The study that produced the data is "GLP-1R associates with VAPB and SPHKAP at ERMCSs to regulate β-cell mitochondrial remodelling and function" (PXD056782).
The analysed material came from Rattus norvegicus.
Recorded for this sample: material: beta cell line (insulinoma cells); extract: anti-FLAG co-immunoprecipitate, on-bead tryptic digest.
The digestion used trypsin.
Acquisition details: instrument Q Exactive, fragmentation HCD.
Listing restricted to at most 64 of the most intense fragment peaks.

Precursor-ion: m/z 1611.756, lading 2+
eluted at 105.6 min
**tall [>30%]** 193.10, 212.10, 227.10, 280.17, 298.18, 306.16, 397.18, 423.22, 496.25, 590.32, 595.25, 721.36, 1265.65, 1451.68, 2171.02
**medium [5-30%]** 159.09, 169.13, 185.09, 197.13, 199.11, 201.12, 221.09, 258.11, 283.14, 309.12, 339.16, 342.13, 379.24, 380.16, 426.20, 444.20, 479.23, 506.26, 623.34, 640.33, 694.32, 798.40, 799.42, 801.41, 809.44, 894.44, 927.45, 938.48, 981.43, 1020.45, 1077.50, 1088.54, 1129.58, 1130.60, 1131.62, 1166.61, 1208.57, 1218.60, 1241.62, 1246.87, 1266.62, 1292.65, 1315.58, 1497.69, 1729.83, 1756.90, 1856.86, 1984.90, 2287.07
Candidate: NPNAVVTLENWQFEEWGSQVTVVSSDMR 99%
Modified residues: none; Source protein: Protein arginine N-methyltransferase 5 (Prmt5, A6KGU5); Protein's organism: Rattus norvegicus; Precursor neutral mass: 3221.497 Da; Order taken from the database: N1-P2, N3-A4, V6-L8, F13-E15, W16-G17, S18-V20, T21-V22, S24-D26, M27-R28
Peak annotations:
- y2+, 306.16
- y5+, 595.25
- y6+, 694.32
- y8+, 894.44
- y11+, 1208.57
- y13+, 1451.68
- y16+, 1856.86
- y17+, 1984.90
- y18+, 2171.02
- b2+, 212.10
- b4+, 397.18
- b5+, 496.25
- b8+, 809.44
- b9+, 938.48
- y18-NH3++, 1077.50
- y26-NH3++, 1497.69
- b3-NH3+, 309.12
- b4-NH3+, 380.16
- b5-NH3+, 479.23
- int. PNA, 283.14
- immonium W, 159.09